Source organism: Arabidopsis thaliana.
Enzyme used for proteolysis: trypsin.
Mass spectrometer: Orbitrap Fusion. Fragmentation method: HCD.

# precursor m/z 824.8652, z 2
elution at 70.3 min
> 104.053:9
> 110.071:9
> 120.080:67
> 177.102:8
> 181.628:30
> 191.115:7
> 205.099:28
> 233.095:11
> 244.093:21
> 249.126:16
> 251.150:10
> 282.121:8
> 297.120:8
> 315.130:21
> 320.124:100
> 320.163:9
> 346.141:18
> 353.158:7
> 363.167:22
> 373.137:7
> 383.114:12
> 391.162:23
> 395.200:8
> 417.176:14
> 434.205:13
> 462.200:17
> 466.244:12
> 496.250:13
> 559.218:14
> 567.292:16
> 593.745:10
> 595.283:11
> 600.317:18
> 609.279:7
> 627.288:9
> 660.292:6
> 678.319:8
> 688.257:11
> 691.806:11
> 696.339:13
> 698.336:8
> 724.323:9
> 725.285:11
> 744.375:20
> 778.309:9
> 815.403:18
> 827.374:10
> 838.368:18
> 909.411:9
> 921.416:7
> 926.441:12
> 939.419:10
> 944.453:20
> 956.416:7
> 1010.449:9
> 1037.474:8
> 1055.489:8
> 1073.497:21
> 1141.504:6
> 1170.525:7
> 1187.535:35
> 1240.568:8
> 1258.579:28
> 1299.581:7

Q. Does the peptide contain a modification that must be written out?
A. No, none to report.

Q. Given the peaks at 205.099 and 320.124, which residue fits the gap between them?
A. The gap comes to 115.025. The residue that fits is aspartate (D), residue mass 115.027.

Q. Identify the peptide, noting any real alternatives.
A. FGDAANEEAGSHLTMV
Certainty: almost certain, 99%
Runners-up: none found

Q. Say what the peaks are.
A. y2 249.126; y5 600.317; y7 744.375; y8 815.403; y9 944.453; y10 1073.497; y11 1187.535; y12 1258.579; b2 205.099; b3 320.124; b4 391.162; b5 462.200; b12^2+ 593.745; b13 1299.581; y9-18 926.441; y10-18 1055.489; y11-17 1170.525; y12-18 1240.568; b6-17 559.218; b7-17 688.257; b14-18^2+ 691.806; a2 177.102; a4 363.167; a5 434.205; int. TM 233.095; int. NE 244.093; int. HL 251.150; int. GSH 282.121; int. ANE-18 297.120; int. ANE 315.130; int. AGSH 353.158; int. NEE 373.137; immonium M 104.053; immonium H 110.071; immonium F 120.080

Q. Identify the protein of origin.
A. Eukaryotic translation initiation factor 3 subunit G (AT9943_LOCUS10712, A0A7G2EKT1), residues 329 to 344; it is shared, with other genes numbering 4.

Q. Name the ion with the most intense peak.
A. m/z 320.124 is labelled b3, which refers to the first 3 residues (FGD), charge 1+.

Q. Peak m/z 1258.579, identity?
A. m/z 1258.579 = y12; the last 12 residues (ANEEAGSHLTMV), charge 1+.

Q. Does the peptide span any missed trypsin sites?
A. The peptide contains none.